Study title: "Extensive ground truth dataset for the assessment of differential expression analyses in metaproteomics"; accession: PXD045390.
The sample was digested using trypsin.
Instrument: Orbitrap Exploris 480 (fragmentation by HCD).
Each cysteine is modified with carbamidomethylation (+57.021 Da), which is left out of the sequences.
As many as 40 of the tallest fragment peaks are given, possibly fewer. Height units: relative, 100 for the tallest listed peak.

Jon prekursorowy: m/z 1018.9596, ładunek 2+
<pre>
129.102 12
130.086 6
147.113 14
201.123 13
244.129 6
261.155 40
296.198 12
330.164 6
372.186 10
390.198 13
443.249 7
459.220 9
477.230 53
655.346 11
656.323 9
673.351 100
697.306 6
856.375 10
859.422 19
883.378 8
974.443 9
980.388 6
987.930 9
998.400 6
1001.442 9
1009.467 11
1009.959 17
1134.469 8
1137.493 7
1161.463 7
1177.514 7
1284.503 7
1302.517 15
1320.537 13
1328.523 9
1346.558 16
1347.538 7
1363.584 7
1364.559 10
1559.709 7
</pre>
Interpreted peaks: 147.113 y(1), 261.155 y(2), 390.198 y(3), 477.230 y(4), 673.351 y(6), 859.422 y(8), 998.400 y(9), 1161.463 y(10), 201.123 b(2), 443.249 b(4), 1364.559 b(13), 129.102 y(1)-H2O, 130.086 y(1)-NH3, 244.129 y(2)-NH3, 372.186 y(3)-H2O, 459.220 y(4)-H2O, 655.346 y(6)-H2O, 656.323 y(6)-NH3, 980.388 y(9)-H2O, 296.198 b(3)-H2O, 1346.558 b(13)-H2O, 330.164 int SLE
Sequence: ISLEGFTGAYDGEPVSENK plus an aluminium ion in place of three protons (+23.958 Da), site not determined
Match probability: 0.90
Other contenders: none found
Source protein: Invasion-associated protein (RL2390, Q1MGN9)
Residues: 170-188
Measured neutral mass: 2035.905 Da